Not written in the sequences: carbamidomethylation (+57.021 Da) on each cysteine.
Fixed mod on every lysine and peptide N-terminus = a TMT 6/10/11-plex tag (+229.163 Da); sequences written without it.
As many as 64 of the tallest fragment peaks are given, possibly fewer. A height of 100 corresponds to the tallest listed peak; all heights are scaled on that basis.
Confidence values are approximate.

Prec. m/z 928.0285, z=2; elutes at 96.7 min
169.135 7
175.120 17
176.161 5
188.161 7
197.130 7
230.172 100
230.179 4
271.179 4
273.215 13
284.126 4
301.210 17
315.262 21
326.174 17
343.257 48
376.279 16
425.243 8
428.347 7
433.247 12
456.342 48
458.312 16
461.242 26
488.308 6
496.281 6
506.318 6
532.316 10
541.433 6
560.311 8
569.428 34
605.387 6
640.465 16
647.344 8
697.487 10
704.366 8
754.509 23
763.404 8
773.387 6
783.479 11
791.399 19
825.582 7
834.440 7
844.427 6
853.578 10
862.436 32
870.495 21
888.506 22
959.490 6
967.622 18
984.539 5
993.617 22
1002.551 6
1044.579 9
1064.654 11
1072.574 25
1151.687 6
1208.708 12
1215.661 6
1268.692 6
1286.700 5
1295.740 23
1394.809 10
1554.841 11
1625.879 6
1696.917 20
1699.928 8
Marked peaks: 175.12 y1 +R; 458.31 y4 +VAL; 783.48 y7 +PVE; 993.62 y9 +PL; 1064.65 y10 +A; 1151.69 y11 +S; 1208.71 y12 +G; 1295.74 y13 +S; 1394.81 y14 +V; 1554.84 y15 +C; 301.21 b1 +A; 461.24 b2 +C; 560.31 b3 +V; 647.34 b4 +S; 704.37 b5 +G; 791.40 b6 +S; 862.44 b7 +A; 959.49 b8 +P; 1072.57 b9 +L; 1268.69 b11 +PV; 271.18 y2-NH3; 488.31 y9-H2O++; 773.39 b6-H2O; 844.43 b7-H2O; 273.22 a1; 433.25 a2; 532.32 a3; 763.40 a6; 834.44 a7; 1044.58 a9; 326.17 int(PVE); 425.24 int(PVEV); 496.28 int(PVEVA); 230.17 cleaved tag
Proposed sequence: ACVSGSAPLPVEVALR
P(correct): 99%
Modifications: only the fixed ones
Mass error: +10.1 ppm
Matched intensity: 55%
Bond coverage: 12 of 15
Source protein: AMP-dependent synthetase and ligase (Dhaf_3638, B8FQW8)
Protein positions: 306-321
Organism: Desulfitobacterium hafniense

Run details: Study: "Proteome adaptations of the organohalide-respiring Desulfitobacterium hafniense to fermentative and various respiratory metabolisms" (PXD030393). The specimen is from Desulfitobacterium hafniense DCB-2. The sample: strain: DCB-2; material: cells; extract: OFF-Gel peptide fraction; fraction: 07. enzyme=trypsin. The fragmentation method was HCD, and the measurements were made on Orbitrap Fusion Lumos.